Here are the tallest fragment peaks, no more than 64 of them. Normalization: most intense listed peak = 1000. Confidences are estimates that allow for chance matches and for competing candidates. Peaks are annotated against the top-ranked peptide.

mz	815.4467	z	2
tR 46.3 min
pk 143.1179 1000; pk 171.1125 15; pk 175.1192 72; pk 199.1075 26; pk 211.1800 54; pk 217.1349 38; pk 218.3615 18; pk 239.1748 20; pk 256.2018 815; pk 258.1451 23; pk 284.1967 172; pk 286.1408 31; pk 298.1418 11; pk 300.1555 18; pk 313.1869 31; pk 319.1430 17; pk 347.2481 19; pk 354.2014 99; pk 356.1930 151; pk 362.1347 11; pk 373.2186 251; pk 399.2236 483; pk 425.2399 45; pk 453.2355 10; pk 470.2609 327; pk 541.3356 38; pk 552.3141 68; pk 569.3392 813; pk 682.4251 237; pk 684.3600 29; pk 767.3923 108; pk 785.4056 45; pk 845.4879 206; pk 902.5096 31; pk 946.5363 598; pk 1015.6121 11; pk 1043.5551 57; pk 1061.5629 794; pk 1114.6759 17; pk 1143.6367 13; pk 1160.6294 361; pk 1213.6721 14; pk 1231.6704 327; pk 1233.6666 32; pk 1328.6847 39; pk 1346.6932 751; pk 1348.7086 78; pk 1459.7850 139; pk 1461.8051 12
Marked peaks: y1 +R at 175.12; y3 +PT at 373.22; y6 +IPV at 682.43; y7 +Y at 845.49; y8 +T at 946.54; y10 +VD at 1160.63; y11 +A at 1231.67; y12 +D at 1346.69; y13 +L at 1459.79; b1 +(cam)-L at 171.11; b2 +L at 284.20; b3 +D at 399.22; b4 +A at 470.26; b6 +VD at 684.36; b7 +T at 785.41; y3-17 at 356.19; y5-17 at 552.31; y12-18 at 1328.68; b7-18 at 767.39; a1 at 143.12; a2 at 256.20; internal PT at 199.11; internal DAV at 286.14; internal LDA at 300.16
Candidate: (cam)-LLDAVDTYIPVPTR (80%)
Precursor neutral mass: 1628.879 Da

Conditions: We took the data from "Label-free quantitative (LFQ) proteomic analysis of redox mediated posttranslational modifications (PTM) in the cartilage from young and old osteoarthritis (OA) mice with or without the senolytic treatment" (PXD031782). Source species: Mus musculus. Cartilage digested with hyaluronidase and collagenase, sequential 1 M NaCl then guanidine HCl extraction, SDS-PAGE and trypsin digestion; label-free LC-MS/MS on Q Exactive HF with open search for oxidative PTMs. Conditions of this sample: strain: C57BL/6; material: knee joint cartilage; health: osteoarthritis (anterior cruciate ligament transection). Proteins were proteolysed with trypsin. Instrument used: Q Exactive HF.